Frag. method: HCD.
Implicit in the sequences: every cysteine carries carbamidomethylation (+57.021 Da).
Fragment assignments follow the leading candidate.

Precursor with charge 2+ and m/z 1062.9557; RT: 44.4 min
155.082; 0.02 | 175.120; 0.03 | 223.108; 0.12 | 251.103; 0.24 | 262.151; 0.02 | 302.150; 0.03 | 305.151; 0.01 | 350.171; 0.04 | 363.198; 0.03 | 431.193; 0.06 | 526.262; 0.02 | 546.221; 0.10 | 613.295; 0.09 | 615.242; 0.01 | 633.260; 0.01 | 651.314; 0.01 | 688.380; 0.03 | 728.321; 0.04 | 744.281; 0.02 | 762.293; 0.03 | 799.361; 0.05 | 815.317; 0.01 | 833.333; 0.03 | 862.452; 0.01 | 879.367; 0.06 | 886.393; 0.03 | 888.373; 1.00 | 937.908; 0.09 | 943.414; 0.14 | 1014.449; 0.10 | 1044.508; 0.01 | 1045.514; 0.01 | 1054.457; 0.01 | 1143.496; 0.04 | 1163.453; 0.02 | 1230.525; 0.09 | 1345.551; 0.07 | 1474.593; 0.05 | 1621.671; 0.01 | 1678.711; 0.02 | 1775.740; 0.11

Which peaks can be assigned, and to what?
155.082 int(PG)
175.120 y1+
223.108 a2+
251.103 b2+
262.151 y2+
302.150 int(PGF)
350.171 b3+
363.198 y3+
431.193 int(PGFE)
526.262 y4+
546.221 int(PGFED)
613.295 y5+
651.314 b6+
728.321 y6+
799.361 y7+
879.367 y17-H2O++
886.393 y8+
888.373 y17++
937.908 y18++
943.414 y9+
1014.449 y10+
1143.496 y11+
1230.525 y12+
1345.551 y13+
1474.593 y14+
1621.671 y15+
1775.740 y17+

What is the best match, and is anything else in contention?
SYVPGFEDSEAGSADSYTSR (confidence 0.99)

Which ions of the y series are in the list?
y1, y2, y3, y4, y5, y6, y7, y8, y9, y10, y11, y12, y13, y14, y15, y17 and y18.